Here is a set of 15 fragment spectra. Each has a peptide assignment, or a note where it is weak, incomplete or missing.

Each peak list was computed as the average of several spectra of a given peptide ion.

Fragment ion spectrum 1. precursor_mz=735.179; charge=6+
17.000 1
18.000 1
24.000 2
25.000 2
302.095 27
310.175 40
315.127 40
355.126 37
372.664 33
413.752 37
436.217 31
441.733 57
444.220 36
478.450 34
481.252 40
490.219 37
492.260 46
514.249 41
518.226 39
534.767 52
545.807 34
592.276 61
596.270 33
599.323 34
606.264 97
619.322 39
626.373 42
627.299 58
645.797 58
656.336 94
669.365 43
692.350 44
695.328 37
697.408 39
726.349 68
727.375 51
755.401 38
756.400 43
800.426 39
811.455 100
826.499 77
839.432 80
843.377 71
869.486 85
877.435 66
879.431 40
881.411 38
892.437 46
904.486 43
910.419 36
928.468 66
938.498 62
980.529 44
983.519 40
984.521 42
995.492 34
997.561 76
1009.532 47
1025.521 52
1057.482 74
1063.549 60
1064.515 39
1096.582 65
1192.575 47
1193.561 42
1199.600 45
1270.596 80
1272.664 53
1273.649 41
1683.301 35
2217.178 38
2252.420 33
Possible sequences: {"GGKKPNYHADDIAAAC[Carbamidomethyl]DTLHEFDLPEHLVVDFSHGNC[Carbamidomethyl]QK": "60%", "something unlisted": "40%"}
Explained peaks: b8^2+ = 441.733 | y13^3+ = 514.249 | b10^2+ = 534.767 | b11^2+ = 592.276 | y10^2+ = 596.270 | y5 = 606.264 | y16^3+ = 627.299 | y11^2+ = 645.797 | b7-H2O = 727.375

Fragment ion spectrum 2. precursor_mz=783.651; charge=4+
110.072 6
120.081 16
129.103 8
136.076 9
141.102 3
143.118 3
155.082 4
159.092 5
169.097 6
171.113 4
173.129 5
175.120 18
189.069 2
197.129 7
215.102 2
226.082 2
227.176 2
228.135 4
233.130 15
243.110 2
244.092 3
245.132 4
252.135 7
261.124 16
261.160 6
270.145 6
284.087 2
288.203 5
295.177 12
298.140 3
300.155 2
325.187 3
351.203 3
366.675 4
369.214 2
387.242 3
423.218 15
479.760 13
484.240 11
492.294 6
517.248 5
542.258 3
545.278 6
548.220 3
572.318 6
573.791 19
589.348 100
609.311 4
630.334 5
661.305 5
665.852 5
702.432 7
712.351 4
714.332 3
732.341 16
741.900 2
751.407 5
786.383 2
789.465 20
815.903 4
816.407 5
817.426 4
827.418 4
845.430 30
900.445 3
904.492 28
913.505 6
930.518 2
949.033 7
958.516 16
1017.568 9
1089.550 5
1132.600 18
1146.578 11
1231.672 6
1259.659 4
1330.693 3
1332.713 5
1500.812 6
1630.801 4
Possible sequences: {"GHHTDIAIIMGLAGN[Deamidated]EPATVDIDSIPGFIR": "99%"}
Bonds covered: 21 of 29
Explained peaks: immonium H = 110.072 | immonium F = 120.081 | int PA-CO = 141.102 | int GL-CO = 143.118 | int PG = 155.082 | int PA = 169.097 | int GL = 171.113 | y1 = 175.120 | int MG = 189.069 | int VD = 215.102 | int II = 227.176 | int AGN[Deamidated] = 244.092 | int IM = 245.132 | int PAT-H2O = 252.135 | int FI = 261.160 | int PAT = 270.145 | y2 = 288.203 | y5^2+ = 295.177 | int EPA = 298.140 | int DIA = 300.155 | b7^2+ = 366.675 | int PATV = 369.214 | b8^2+ = 423.218 | b9^2+ = 479.760 | int PATVD = 484.240 | y4 = 492.294 | b10^2+ = 545.278 | b5 = 548.220 | y5-NH3 = 572.318 | b11^2+ = 573.791 | y5 = 589.348 | b12^2+ = 630.334 | b6 = 661.305 | b13^2+ = 665.852 | y6 = 702.432 | b7-H2O = 714.332 | b7 = 732.341 | y14-H2O^2+ = 741.900 | y7 = 789.465 | b16^2+ = 816.407 | a8 = 817.426 | b8-H2O = 827.418 | b8 = 845.430 | b18^2+ = 900.445 | y8 = 904.492 | a9 = 930.518 | b9 = 958.516 | y9 = 1017.568 | b10 = 1089.550 | y10 = 1132.600 | b11 = 1146.578 | y11 = 1231.672 | b12 = 1259.659 | b13 = 1330.693 | y12 = 1332.713 | y14 = 1500.812

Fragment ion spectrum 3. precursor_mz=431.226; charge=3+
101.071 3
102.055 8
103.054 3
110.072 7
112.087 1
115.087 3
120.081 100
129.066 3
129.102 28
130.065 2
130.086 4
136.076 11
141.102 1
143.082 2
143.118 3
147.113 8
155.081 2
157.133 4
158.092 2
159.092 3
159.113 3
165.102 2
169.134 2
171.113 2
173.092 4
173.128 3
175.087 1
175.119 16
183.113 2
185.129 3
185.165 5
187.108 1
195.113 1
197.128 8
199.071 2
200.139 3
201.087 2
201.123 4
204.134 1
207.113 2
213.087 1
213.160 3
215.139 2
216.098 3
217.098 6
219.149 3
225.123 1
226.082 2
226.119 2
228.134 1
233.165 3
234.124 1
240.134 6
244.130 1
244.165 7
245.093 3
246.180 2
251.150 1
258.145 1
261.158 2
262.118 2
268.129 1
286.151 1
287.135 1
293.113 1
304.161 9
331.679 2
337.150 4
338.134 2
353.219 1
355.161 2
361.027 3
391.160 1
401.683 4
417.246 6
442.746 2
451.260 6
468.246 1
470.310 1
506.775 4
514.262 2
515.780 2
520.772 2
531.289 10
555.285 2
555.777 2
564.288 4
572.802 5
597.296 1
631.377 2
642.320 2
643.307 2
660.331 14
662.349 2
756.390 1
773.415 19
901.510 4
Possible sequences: {"FNEKLENIER": "99%"}
Bonds covered: 9 of 9
Explained peaks: immonium E = 102.055 | immonium R-NH3 = 112.087 | immonium F = 120.081 | y1-NH3 = 158.092 | y1 = 175.119 | int NI-CO = 200.139 | int NI = 228.134 | a2 = 234.124 | int EK-H2O = 240.134 | b2-NH3 = 245.093 | int EK = 258.145 | b2 = 262.118 | y2-H2O = 286.151 | y2-NH3 = 287.135 | y2 = 304.161 | b3 = 391.160 | y3 = 417.246 | y7-NH3^2+ = 442.746 | y7^2+ = 451.260 | y8-H2O^2+ = 506.775 | y4-NH3 = 514.262 | y8^2+ = 515.780 | y4 = 531.289 | y9-NH3^2+ = 564.288 | y9^2+ = 572.802 | y5-H2O = 642.320 | y5-NH3 = 643.307 | y5 = 660.331 | y6-NH3 = 756.390 | y6 = 773.415 | y7 = 901.510

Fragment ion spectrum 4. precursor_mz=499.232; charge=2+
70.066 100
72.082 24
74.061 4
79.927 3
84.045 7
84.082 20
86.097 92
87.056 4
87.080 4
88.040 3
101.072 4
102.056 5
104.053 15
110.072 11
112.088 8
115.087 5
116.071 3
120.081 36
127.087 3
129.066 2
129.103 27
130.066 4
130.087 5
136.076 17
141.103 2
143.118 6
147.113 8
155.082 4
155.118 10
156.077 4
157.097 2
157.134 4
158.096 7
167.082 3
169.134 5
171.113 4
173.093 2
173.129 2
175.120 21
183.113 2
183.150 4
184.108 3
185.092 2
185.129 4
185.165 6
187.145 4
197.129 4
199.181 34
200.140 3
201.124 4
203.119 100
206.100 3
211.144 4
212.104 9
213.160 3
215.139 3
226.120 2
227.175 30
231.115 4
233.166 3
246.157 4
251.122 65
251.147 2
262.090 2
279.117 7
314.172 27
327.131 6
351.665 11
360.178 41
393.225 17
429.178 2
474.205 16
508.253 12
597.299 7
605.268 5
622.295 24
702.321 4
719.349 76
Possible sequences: {"FMPNDFAR": "99%"}
Bonds covered: 6 of 7
Explained peaks: immonium P = 70.066 | immonium N = 87.056 | immonium D = 88.040 | immonium M = 104.053 | immonium R-NH3 = 112.088 | immonium F = 120.081 | y1 = 175.120 | int PN-CO = 184.108 | int PN = 212.104 | y2 = 246.157 | a2 = 251.122 | b2 = 279.117 | int PND = 327.131 | y6-NH3^2+ = 351.665 | y6^2+ = 360.178 | y3 = 393.225 | int PNDF = 474.205 | y4 = 508.253 | y5-NH3 = 605.268 | y5 = 622.295 | y6-NH3 = 702.321 | y6 = 719.349

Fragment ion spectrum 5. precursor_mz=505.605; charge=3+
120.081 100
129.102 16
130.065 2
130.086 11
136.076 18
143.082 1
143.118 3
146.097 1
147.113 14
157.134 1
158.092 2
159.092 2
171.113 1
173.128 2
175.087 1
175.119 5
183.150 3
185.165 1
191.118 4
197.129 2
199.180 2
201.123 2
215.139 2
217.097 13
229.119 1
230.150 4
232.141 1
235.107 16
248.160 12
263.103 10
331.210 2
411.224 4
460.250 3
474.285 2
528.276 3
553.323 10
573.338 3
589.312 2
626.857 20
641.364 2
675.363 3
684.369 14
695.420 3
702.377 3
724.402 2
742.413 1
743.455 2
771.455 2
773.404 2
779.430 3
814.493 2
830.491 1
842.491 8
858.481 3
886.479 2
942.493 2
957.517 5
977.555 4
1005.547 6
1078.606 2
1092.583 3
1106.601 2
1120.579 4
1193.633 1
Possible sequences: {"FDFGLRPSIAYTK": "99%"}
Bonds covered: 7 of 12
Explained peaks: immonium F = 120.081 | y1-H2O = 129.102 | y1-NH3 = 130.086 | immonium Y = 136.076 | int GL-CO = 143.118 | y1 = 147.113 | int GL = 171.113 | int SI-CO = 173.128 | int SI = 201.123 | y2-H2O = 230.150 | a2 = 235.107 | y2 = 248.160 | b2 = 263.103 | y3 = 411.224 | int FGLR = 474.285 | y10^2+ = 553.323 | y11^2+ = 626.857 | y12-H2O^2+ = 675.363 | y12^2+ = 684.369 | y7 = 779.430

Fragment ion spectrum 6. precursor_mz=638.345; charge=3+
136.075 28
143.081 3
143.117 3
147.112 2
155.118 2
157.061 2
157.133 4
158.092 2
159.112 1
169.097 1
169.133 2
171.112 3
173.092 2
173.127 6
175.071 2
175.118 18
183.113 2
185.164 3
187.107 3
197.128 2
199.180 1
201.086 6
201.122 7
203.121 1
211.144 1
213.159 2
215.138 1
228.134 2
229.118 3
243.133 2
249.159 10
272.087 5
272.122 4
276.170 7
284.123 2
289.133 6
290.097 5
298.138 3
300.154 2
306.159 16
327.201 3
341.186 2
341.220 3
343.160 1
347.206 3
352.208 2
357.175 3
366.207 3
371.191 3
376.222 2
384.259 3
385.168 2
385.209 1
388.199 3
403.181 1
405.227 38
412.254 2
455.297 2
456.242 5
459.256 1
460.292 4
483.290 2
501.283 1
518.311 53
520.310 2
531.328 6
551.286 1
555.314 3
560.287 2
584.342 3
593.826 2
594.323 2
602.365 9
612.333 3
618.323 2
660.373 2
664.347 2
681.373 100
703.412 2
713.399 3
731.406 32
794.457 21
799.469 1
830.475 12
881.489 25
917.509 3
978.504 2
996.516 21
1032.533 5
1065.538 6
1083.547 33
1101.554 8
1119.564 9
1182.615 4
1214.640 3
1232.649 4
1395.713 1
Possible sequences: {"FKALAAEVSDSLYLVMR": "99%"}
Bonds covered: 15 of 16
Explained peaks: immonium Y = 136.075 | int AA = 143.081 | y1-NH3 = 158.092 | int VS-CO = 159.112 | int VS-H2O = 169.097 | int AE-CO = 173.092 | int SL-CO = 173.127 | y1 = 175.118 | int SL-H2O = 183.113 | int LV-CO = 185.164 | int VS = 187.107 | int AE = 201.086 | int SL = 201.122 | int LV = 213.159 | int EV = 229.118 | int SDS-H2O = 272.087 | int AAE = 272.122 | b2 = 276.170 | y2-NH3 = 289.133 | int SDS = 290.097 | int AEV = 300.154 | y2 = 306.159 | int ALAA = 327.201 | b3 = 347.206 | b7^2+ = 366.207 | int AAEV = 371.191 | int YLV = 376.222 | int KALA = 384.259 | int LAAE = 385.209 | y3-NH3 = 388.199 | int SDSL = 403.181 | y3 = 405.227 | b9^2+ = 459.256 | b4 = 460.292 | y4-NH3 = 501.283 | y4 = 518.311 | b5 = 531.328 | b11-H2O^2+ = 551.286 | b11^2+ = 560.287 | b6 = 602.365 | y5-NH3 = 664.347 | y5 = 681.373 | a7 = 703.412 | b7-H2O = 713.399 | b7 = 731.406 | y6 = 794.457 | b8 = 830.475 | y7 = 881.489 | b9 = 917.509 | y8-H2O = 978.504 | y8 = 996.516 | b10 = 1032.533 | y9-H2O = 1065.538 | y9 = 1083.547 | b11-H2O = 1101.554 | b11 = 1119.564 | y10 = 1182.615 | b12-H2O = 1214.640 | b12 = 1232.649 | b13 = 1395.713

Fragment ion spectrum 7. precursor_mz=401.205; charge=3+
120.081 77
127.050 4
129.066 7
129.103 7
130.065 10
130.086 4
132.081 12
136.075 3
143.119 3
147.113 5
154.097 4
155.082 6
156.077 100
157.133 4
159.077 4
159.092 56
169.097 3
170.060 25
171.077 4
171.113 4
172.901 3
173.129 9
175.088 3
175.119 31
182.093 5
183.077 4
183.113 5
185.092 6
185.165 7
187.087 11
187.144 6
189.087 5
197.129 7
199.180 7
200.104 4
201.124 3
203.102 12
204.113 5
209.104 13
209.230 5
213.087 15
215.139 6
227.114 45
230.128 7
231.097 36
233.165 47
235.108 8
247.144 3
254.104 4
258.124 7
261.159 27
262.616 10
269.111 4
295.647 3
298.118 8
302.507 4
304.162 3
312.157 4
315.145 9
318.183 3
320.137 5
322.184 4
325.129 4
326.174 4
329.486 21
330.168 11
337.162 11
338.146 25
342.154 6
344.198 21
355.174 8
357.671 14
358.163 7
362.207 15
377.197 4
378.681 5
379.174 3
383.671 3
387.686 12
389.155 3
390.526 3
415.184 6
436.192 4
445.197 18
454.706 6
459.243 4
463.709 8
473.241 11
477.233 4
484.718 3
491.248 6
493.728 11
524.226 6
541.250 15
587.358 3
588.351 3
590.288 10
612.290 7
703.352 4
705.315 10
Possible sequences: {"FITEVAWQAH": "99%"}
Bonds covered: 8 of 9
Explained peaks: immonium F = 120.081 | int VA-CO = 143.119 | y1 = 156.077 | immonium W = 159.092 | int VA = 171.113 | int IT-CO = 187.144 | int IT-H2O = 197.129 | int QA = 200.104 | int TE-CO = 203.102 | y2-H2O = 209.104 | int TE-H2O = 213.087 | int IT = 215.139 | y2 = 227.114 | int AW-CO = 230.128 | int TE = 231.097 | a2 = 233.165 | int AW = 258.124 | b2 = 261.159 | y4-NH3^2+ = 262.616 | int TEV-H2O = 312.157 | int WQ = 315.145 | int TEV = 330.168 | y3-H2O = 337.162 | y3-NH3 = 338.146 | b3-H2O = 344.198 | y3 = 355.174 | b3 = 362.207 | b4-H2O = 473.241 | b4 = 491.248 | y4-NH3 = 524.226 | y4 = 541.250 | y5 = 612.290

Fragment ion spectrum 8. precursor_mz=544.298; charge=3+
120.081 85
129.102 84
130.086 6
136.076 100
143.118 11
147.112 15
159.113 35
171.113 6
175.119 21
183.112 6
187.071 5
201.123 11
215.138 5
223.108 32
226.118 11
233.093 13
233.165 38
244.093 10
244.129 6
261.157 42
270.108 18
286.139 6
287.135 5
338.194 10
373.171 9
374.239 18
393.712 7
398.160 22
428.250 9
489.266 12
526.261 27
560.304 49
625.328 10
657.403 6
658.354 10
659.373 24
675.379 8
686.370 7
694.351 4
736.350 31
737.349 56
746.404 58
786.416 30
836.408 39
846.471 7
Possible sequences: {"FLKPGDQVSVADLNK": "99%"}
Bonds covered: 9 of 14
Explained peaks: immonium F = 120.081 | y1-H2O = 129.102 | y1-NH3 = 130.086 | y1 = 147.112 | a2 = 233.165 | y2-NH3 = 244.129 | b2 = 261.157 | int PGD = 270.108 | int VAD = 286.139 | int SVAD = 373.171 | y3 = 374.239 | b7^2+ = 393.712 | int PGDQ = 398.160 | y4 = 489.266 | y5 = 560.304 | b6 = 658.354 | y6 = 659.373 | y7 = 746.404 | b7 = 786.416

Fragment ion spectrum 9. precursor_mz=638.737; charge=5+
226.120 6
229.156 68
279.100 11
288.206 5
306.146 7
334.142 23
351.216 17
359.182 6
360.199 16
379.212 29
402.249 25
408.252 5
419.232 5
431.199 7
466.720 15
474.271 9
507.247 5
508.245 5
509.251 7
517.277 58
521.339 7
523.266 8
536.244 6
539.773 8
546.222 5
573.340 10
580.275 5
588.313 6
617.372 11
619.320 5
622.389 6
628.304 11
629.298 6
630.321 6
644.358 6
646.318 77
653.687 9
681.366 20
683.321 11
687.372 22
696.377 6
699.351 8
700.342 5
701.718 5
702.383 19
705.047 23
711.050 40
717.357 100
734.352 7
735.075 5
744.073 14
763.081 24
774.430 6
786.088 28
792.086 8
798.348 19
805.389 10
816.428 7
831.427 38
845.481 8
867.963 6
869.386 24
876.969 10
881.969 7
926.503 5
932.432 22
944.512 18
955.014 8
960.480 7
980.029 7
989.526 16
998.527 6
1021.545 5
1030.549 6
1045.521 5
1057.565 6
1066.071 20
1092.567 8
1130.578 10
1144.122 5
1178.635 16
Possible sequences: {"GALHPGLQFSLGQHRYPVTAVGSVAEDNLR": "99%"}
Bonds covered: 15 of 29
Explained peaks: y2 = 288.206 | a4 = 351.216 | y6^2+ = 359.182 | int YPV = 360.199 | b4 = 379.212 | y3 = 402.249 | y4 = 517.277 | b16^3+ = 588.313 | y5-H2O = 628.304 | y5-NH3 = 629.298 | int PGLQFS = 630.321 | y5 = 646.318 | b18^3+ = 653.687 | b19^3+ = 687.372 | y6-H2O = 699.351 | y6-H2O isotope = 700.342 | b20^3+ = 711.050 | y6 = 717.357 | b21^3+ = 744.073 | b22^3+ = 763.081 | b8 = 774.430 | b23^3+ = 792.086 | y7 = 816.428 | b16^2+ = 881.969 | y9 = 960.480 | b18^2+ = 980.029 | b19-H2O^2+ = 1021.545 | b19^2+ = 1030.549 | b20-NH3^2+ = 1057.565 | b20^2+ = 1066.071 | y11 = 1130.578 | b22^2+ = 1144.122 | b12 = 1178.635

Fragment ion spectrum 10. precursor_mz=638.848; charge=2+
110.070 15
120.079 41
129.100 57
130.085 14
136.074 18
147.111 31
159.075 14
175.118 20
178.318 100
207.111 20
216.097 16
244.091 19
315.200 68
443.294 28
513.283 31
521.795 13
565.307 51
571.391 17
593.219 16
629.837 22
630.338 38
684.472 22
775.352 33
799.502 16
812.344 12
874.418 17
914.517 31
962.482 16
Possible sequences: {"FSQDDIKKPAK": "99%"}
Bonds covered: 9 of 10
Explained peaks: immonium F = 120.079 | y1-H2O = 129.100 | y1-NH3 = 130.085 | y1 = 147.111 | a2 = 207.111 | int SQ = 216.097 | int QD = 244.091 | y3 = 315.200 | y4 = 443.294 | y9-NH3^2+ = 513.283 | y9^2+ = 521.795 | y10^2+ = 565.307 | y5 = 571.391 | b5 = 593.219 | p-H2O^2+ = 629.837 | p-NH3^2+ = 630.338 | y6 = 684.472 | y7 = 799.502 | y8 = 914.517 | b8 = 962.482

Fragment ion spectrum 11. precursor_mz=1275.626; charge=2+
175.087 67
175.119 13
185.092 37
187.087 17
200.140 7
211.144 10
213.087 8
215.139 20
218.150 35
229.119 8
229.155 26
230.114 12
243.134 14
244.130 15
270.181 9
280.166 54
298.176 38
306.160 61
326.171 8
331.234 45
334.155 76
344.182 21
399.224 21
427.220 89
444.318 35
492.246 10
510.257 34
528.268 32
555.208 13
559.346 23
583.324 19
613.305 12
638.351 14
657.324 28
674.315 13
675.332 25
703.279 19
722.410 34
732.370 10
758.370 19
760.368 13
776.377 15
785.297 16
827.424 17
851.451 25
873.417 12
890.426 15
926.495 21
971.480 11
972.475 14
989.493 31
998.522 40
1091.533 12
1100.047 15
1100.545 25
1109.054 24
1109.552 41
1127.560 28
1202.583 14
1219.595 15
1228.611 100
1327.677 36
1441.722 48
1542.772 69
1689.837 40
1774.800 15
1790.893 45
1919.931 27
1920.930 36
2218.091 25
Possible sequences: {"FWPSLETFTNVTEFEYDILAK": "99%"}
Bonds covered: 16 of 20
Explained peaks: int PS = 185.092 | y2-H2O = 200.140 | int LE-CO = 215.139 | y2 = 218.150 | int DI = 229.119 | int LE = 243.134 | int PSL-H2O = 280.166 | int PSL = 298.176 | a2 = 306.160 | int LET-H2O = 326.171 | y3 = 331.234 | b2 = 334.155 | int LET = 344.182 | int PSLE = 427.220 | y4 = 444.318 | int PSLET = 528.268 | int FEYD = 555.208 | y5 = 559.346 | int PSLETF = 675.332 | y6 = 722.410 | a6 = 732.370 | b6 = 760.368 | y7 = 851.451 | y8 = 998.522 | y19-H2O^2+ = 1100.047 | y19-NH3^2+ = 1100.545 | y19^2+ = 1109.054 | y19^2+ isotope = 1109.552 | y9 = 1127.560 | y10 = 1228.611 | y11 = 1327.677 | y12 = 1441.722 | y13 = 1542.772 | y14 = 1689.837 | y15 = 1790.893 | y16 = 1919.931 | y16 isotope = 1920.930

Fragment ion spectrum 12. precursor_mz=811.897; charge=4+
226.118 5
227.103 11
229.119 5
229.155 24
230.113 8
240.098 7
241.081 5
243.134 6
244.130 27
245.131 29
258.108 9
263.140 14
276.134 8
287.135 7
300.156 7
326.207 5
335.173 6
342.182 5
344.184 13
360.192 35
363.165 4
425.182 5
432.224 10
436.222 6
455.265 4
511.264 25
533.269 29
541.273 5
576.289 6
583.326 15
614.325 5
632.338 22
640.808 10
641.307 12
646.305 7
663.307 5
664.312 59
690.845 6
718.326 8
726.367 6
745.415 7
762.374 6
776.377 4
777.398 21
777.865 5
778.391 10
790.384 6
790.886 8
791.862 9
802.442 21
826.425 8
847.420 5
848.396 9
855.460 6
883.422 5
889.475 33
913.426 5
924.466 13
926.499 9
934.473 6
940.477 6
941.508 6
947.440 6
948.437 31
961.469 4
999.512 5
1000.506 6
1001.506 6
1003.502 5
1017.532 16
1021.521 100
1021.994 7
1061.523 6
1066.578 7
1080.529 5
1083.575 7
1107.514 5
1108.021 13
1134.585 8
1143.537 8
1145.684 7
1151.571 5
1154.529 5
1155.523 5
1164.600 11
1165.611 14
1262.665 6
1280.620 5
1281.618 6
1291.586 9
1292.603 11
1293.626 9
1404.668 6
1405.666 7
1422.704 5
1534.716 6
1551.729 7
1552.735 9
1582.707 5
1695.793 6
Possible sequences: {"GAAYSQSDEQLREFIESAQIPFLPMSMAK": "90%"}
Bonds covered: 10 of 28
Explained peaks: int SAQ = 287.135 | a4 = 335.173 | int LPM = 342.182 | b4 = 363.165 | y4 = 436.222 | int PFLP = 455.265 | y9^2+ = 511.264 | y6-H2O = 646.305 | y6 = 664.312 | b13^2+ = 718.326 | y7 = 777.398 | y7 isotope = 778.391 | b14^2+ = 791.862 | b15^2+ = 848.396 | y8 = 924.466 | b17-H2O^2+ = 947.440 | y25^3+ = 961.469 | y9-H2O = 1003.502 | y9 = 1021.521 | y11 = 1262.665 | b14 = 1582.707 | b15 = 1695.793

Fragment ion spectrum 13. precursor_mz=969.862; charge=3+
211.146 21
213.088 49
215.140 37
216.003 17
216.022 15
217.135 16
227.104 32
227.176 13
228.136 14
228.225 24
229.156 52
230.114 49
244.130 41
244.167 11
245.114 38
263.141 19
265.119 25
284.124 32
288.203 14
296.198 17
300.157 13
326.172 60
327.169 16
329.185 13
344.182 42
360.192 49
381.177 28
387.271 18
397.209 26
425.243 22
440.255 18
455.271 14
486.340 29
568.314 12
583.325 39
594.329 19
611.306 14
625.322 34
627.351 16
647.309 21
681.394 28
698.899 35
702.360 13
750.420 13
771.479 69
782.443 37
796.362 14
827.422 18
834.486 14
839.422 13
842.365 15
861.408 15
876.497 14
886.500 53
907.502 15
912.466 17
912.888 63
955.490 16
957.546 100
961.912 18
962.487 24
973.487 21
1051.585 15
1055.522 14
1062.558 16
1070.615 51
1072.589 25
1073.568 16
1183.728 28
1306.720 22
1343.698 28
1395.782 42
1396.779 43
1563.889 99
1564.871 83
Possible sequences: {"EYPGLSVN[Deamidated]LVTGIPAPDLIADGLDVVIR": "90%"}
Bonds covered: 13 of 27
Explained peaks: a2 = 265.119 | int APD = 284.124 | y2 = 288.203 | int IAD = 300.157 | int PDL = 326.172 | int PAPD = 381.177 | y3 = 387.271 | int APDL = 397.209 | y4 = 486.340 | int PDLIAD = 625.322 | b6 = 647.309 | y7 = 771.479 | y15^2+ = 782.443 | b8 = 861.408 | y8 = 886.500 | y9 = 957.546 | b10-H2O = 1055.522 | y10 = 1070.615 | y21-H2O^2+ = 1072.589 | b10 = 1073.568 | y11 = 1183.728 | y13 = 1395.782 | y13 isotope = 1396.779 | y15 = 1563.889 | y15 isotope = 1564.871

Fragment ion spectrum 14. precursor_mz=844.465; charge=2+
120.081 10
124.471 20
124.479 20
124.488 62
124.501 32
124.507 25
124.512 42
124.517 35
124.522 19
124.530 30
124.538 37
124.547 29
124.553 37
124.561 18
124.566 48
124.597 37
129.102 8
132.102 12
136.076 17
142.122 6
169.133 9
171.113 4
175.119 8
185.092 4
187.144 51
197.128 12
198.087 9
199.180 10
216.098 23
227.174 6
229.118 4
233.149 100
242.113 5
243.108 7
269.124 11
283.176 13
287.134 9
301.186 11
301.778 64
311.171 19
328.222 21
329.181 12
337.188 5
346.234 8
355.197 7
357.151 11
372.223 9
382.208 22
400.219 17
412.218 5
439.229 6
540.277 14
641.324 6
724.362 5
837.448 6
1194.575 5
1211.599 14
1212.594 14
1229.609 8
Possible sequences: {"GGTLAGTTTLNNGAILTL": "90%"}
Bonds covered: 7 of 17
Explained peaks: y1 = 132.102 | b3-H2O = 198.087 | b3 = 216.098 | y2 = 233.149 | int NGA = 243.108 | a4 = 301.186 | b4-H2O = 311.171 | y3-H2O = 328.222 | b4 = 329.181 | y3 = 346.234 | int NNGA = 357.151 | a5 = 372.223 | b5-H2O = 382.208 | b5 = 400.219 | b6-H2O = 439.229 | b7-H2O = 540.277 | b8-H2O = 641.324 | b14-H2O = 1211.599 | b14-NH3 = 1212.594 | b14 = 1229.609

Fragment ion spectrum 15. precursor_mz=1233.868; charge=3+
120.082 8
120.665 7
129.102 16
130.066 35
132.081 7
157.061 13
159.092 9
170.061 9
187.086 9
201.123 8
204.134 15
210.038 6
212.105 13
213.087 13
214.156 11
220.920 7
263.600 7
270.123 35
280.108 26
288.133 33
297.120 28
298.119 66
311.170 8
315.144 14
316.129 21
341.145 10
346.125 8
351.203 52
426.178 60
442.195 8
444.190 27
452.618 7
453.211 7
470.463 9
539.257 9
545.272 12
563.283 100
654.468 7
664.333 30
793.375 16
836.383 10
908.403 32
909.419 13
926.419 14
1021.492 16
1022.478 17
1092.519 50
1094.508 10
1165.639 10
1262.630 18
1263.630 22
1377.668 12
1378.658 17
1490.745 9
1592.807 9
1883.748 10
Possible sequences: {"E[Glu->pyro-Glu]WQLSDNAAYM[Oxidation]HYC[Carbamidomethyl]PN[Deamidated]ETIDGIAIDETPDFGK": "65%", "E[Glu->pyro-Glu]WQLSDN[Deamidated]AAYM[Oxidation]HYC[Carbamidomethyl]PNETIDGIAIDETPDFGK": "25%"}
Positional isomers that this scan does not fully resolve.
Explained peaks (top candidate): immonium F = 120.082 | y1-H2O = 129.102 | immonium W = 159.092 | int LS = 201.123 | y2 = 204.134 | int PN[Deamidated] = 213.087 | a2 = 270.123 | b2-H2O = 280.108 | b2 = 298.119 | int WQ = 315.144 | int N[Deamidated]ET = 346.125 | y3 = 351.203 | b3 = 426.178 | b4 = 539.257 | y5-H2O = 545.272 | y5 = 563.283 | y6 = 664.333 | y7 = 793.375 | y8 = 908.403 | y17-H2O^2+ = 909.419 | y9 = 1021.492 | y10 = 1092.519 | y12 = 1262.630 | y12 isotope = 1263.630 | y13 = 1377.668 | y13 isotope = 1378.658 | y14 = 1490.745

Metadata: Sample organism: Escherichia coli. Fragmentation: HCD.